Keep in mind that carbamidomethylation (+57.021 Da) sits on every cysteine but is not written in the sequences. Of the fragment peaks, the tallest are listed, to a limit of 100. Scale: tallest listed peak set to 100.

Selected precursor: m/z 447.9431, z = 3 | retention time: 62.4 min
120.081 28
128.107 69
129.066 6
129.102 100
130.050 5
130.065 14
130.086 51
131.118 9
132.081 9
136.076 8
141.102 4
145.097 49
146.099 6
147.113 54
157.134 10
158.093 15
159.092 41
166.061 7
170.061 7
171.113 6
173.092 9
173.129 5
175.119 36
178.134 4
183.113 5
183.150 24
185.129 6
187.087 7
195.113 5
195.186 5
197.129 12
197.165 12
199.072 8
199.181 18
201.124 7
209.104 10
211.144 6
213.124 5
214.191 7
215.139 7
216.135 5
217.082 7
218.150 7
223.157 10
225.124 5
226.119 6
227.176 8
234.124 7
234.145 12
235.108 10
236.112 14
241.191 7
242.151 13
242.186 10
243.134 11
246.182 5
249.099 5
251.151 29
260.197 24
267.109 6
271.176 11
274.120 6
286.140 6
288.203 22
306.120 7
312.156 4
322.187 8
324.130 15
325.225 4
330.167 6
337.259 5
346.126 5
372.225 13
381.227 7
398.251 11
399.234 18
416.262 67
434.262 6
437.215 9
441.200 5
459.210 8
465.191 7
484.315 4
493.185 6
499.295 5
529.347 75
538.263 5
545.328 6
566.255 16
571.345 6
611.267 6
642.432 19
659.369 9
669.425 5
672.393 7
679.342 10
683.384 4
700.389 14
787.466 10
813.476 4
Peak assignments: 175.119 = y1 +R, 288.203 = y2 +L, 416.262 = y3 +Q, 529.347 = y4 +I, 642.432 = y5 +I, 242.186 = b2 +KI, 484.315 = b4 +LE, 571.345 = b5 +S, 700.389 = b6 +E, 813.476 = b7 +I, 158.093 = y1-NH3, 271.176 = y2-NH3, 398.251 = y3-H2O, 399.234 = y3-NH3, 337.259 = b3-H2O, 234.145 = b4-NH3²⁺, 214.191 = a2, 672.393 = a6, 312.156 = internal LES-H2O, 330.167 = internal LES, 346.126 = internal ESE, 459.210 = internal LESE
Top candidate: KILESEIIQLR - confident, 99%
Mods: none; Calculated mass: 1340.8028 Da; Precursor error: +3.5 ppm; Explained intensity: 27%; Bonds covered: 8 of 10; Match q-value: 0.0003; From protein: Outer membrane protein, putative (TDE_2602, Q73JH3); Location: 61-71; Protein's organism: Treponema denticola; Measured neutral mass: 1340.807 Da; Order not shown by the fragments: K1-I2, L3-E4

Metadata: Source species: Treponema denticola ATCC 35405. Sample conditions: strain: ATCC 35405. Proteolysis was carried out with trypsin. Instrument and fragmentation method: Q Exactive, HCD.